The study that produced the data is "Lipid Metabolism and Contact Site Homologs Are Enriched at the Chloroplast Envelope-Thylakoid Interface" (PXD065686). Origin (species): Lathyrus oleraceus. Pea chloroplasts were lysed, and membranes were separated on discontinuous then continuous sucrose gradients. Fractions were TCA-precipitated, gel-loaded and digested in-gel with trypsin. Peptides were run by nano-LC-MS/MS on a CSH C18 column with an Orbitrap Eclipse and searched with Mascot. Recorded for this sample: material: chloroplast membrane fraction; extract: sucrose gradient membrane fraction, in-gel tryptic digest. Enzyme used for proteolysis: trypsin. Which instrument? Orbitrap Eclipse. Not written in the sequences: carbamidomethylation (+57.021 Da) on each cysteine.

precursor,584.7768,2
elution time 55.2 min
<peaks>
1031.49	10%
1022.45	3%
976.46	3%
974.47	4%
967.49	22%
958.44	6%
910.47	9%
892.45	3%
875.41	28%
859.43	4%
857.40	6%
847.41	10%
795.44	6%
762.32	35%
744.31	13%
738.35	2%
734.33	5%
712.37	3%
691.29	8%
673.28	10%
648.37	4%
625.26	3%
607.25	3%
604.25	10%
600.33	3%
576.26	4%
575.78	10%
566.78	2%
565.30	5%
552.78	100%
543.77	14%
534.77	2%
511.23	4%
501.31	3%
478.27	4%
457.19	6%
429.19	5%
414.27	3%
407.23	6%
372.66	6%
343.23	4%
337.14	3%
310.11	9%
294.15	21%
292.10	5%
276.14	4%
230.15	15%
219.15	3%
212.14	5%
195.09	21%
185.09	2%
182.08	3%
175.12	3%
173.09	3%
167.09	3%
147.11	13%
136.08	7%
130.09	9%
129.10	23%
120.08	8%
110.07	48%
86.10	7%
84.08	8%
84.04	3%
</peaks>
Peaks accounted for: y(1) +K (147.11), y(2) +M(+15.99) (294.15), y(3) +L (407.23), y(4) +A (478.27), y(5) +S (565.30), y(6) +F (712.37), y(7) +F (859.43), y(8) +D (974.47), y(9) +G (1031.49), b(2) +HG (195.09), b(3) +D (310.11), b(4) +F (457.19), b(5) +F (604.25), b(6) +S (691.29), b(7) +A (762.32), b(8) +L (875.41), b(9) +M(+15.99) (1022.45), y(1)-H2O (129.10), y(1)-NH3 (130.09), y(2)-CH4SO (230.15), y(2)-H2O (276.14), y(3)-CH4SO (343.23), y(4)-CH4SO (414.27), y(5)-CH4SO (501.31), y(6)-CH4SO (648.37), y(7)-CH4SO (795.44), y(8)-CH4SO (910.47), y(9)-CH4SO (967.49), b(3)-H2O (292.10), b(6)-H2O (673.28), b(6)-H2O++ (337.14), b(7)-H2O (744.31), b(7)-H2O++ (372.66), b(8)-H2O (857.40), b(9)-CH4SO (958.44), a(2) (167.09), a(4) (429.19), a(5) (576.26), a(7) (734.33), a(8) (847.41), p-CH4SO++ (552.78), imm(K-NH3) (84.08), imm(L/I) (86.10), imm(H) (110.07), imm(F) (120.08)
Match: HGDFFSALM(+15.99)K (prob. 0.99)
Modified residues: oxidation on M9
Molecular formula: C53H77N13O15S
Theoretical neutral mass: 1167.5383 Da
Precursor mass error: +0.7 ppm
Intensity explained: 87%
Protein's organism: Pisum sativum
Order not fixed by the main ion series: none